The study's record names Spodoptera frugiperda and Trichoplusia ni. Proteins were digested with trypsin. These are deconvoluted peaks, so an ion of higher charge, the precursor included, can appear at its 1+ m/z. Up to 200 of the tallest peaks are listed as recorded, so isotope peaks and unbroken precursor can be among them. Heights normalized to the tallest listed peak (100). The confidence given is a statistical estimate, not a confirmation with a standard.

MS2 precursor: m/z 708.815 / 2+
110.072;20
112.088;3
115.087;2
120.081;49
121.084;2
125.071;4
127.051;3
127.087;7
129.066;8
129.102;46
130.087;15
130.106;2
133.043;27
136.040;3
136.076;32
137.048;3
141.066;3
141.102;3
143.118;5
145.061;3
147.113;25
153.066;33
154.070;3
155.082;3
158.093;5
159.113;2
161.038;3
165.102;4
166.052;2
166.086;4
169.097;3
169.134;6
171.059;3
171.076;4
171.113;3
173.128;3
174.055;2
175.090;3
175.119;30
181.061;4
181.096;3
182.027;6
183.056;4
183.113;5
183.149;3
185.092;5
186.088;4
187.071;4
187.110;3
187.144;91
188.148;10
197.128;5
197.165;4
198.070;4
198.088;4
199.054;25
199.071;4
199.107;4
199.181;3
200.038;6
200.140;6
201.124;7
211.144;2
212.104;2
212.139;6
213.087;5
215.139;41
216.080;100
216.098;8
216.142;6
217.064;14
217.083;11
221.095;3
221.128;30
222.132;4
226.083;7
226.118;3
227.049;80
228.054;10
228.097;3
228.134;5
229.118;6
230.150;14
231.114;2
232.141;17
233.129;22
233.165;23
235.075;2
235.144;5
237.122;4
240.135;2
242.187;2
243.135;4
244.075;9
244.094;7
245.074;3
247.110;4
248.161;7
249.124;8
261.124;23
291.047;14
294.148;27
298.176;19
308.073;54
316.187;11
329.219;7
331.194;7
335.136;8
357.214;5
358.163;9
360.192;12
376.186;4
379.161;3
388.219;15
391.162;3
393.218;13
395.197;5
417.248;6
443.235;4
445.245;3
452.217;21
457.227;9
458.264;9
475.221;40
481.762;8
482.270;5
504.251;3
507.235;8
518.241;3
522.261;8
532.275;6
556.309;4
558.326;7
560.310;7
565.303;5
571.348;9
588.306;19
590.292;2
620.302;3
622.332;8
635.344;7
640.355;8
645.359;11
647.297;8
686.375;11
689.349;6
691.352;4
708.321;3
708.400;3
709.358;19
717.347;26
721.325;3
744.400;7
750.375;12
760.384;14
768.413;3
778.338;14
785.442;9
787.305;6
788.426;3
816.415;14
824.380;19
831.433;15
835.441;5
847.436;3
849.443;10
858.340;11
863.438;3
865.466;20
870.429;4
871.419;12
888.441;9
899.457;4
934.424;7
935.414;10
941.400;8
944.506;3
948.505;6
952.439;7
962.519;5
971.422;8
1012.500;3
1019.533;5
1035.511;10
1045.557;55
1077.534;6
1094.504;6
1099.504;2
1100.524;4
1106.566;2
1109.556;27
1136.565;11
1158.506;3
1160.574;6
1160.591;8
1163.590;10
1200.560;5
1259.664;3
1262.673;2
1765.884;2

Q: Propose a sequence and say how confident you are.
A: C[Carbamidomethyl]M[Oxidation]PYVDIEVM[Oxidation]K
Match probability: 99%

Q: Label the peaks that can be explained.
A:
- y1-H2O, 129.102
- y1-NH3, 130.087
- y1-H2O isotope, 130.106
- a1, 133.043
- immonium Y, 136.076
- y1, 147.113
- y2-CH4SO, 230.150
- b2-CH4SO, 244.075
- y2, 294.148
- b2, 308.073
- y3-CH4SO, 329.219
- y3-NH3, 376.186
- y3, 393.218
- y4-CH4SO, 458.264
- y4-H2O, 504.251
- y4, 522.261
- y5-CH4SO, 571.348
- y5, 635.344
- y6-CH4SO, 686.375
- y6, 750.375
- y7-CH4SO, 785.442
- y7-H2O, 831.433
- y7, 849.443
- y8-CH4SO, 948.505
- y8, 1012.500
- y9-CH4SO, 1045.557
- y9, 1109.556

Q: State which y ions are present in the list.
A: y1, y2, y3, y4, y5, y6, y7, y8 and y9.

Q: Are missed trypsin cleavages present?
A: No site was missed.

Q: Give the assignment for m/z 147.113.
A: That peak, m/z 147.113, is y1: the last residue (K), charge 1+.